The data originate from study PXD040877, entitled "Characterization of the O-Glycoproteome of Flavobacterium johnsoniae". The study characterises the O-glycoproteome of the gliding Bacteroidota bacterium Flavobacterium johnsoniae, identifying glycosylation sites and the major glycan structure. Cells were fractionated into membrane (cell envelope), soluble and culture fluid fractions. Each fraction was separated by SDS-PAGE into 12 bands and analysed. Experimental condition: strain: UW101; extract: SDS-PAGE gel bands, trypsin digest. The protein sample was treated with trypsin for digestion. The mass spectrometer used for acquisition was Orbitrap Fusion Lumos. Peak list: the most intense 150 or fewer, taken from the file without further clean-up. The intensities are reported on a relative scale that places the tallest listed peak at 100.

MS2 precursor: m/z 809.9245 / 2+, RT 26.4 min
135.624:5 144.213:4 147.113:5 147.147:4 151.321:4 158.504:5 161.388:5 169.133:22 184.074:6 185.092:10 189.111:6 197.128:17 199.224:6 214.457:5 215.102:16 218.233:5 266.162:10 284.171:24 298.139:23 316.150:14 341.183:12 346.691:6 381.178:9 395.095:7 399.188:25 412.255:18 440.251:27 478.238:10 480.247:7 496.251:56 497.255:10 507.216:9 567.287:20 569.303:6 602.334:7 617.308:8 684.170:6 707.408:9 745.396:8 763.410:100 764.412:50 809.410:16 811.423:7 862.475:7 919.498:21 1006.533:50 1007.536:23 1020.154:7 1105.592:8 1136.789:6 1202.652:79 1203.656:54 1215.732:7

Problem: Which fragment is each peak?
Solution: 147.113 is y1 | 284.171 is y2 | 496.251 is y4 | 567.287 is y5 | 763.410 is y7 | 862.475 is y8 | 919.498 is y9 | 1006.533 is y10 | 1105.592 is y11 | 1202.652 is y12 | 215.102 is b2 | 316.150 is b3 | 266.162 is y2-H2O | 478.238 is y4-H2O | 745.396 is y7-H2O | 298.139 is b3-H2O | 399.188 is b4-H2O | 169.133 is PV-CO internal | 197.128 is PV internal | 341.183 is PVSG internal | 440.251 is PVSGV internal | 480.247 is PVAPD internal | 617.308 is PVAPDH internal | 497.255 is y4 13C | 764.412 is y7 13C | 1007.536 is y10 13C | 1203.656 is y12 13C

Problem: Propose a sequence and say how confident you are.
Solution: VDTTPVSGVPVAPDHK (0.99)

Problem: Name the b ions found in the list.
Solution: b2 and b3.

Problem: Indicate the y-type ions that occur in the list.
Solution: y1, y2, y4, y5, y7, y8, y9, y10, y11 and y12.